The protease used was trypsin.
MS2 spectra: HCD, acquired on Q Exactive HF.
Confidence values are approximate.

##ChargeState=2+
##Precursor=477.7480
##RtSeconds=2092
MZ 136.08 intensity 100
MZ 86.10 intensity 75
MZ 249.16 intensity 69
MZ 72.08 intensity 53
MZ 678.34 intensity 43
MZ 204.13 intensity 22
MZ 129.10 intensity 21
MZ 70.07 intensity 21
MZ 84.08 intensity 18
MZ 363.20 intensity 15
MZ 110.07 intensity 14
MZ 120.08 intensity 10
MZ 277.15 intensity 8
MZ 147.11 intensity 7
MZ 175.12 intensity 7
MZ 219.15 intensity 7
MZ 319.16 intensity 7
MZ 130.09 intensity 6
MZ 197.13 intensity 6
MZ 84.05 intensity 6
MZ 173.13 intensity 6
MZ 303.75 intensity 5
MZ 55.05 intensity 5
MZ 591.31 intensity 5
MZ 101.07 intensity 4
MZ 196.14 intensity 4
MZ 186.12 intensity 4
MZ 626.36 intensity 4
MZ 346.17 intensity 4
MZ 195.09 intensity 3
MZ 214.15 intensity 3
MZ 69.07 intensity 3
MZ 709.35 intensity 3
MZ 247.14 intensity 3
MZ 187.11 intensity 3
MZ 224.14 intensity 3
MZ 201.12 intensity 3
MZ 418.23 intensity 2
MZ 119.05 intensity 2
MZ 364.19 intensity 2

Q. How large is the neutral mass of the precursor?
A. Multiplying (m/z − 1.00728) by 2 gives a neutral mass of 953.481 Da.

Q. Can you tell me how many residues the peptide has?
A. Number of residues: 8.

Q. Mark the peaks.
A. 175.12 y1 +R, 363.20 y3 +TS, 591.31 y5 +ID, 678.34 y6 +S, 277.15 b2 +YI, 346.17 b3-H2O, 249.16 a2, 173.13 int IS-CO, 201.12 int IS, 86.10 imm(L/I), 136.08 imm(Y)

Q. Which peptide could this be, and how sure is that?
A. YISIDTSR, high, 99%

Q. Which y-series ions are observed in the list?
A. y1, y3, y5 and y6.

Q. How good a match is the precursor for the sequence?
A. Since the calculated m/z is 477.7482, the error works out to -0.4 ppm.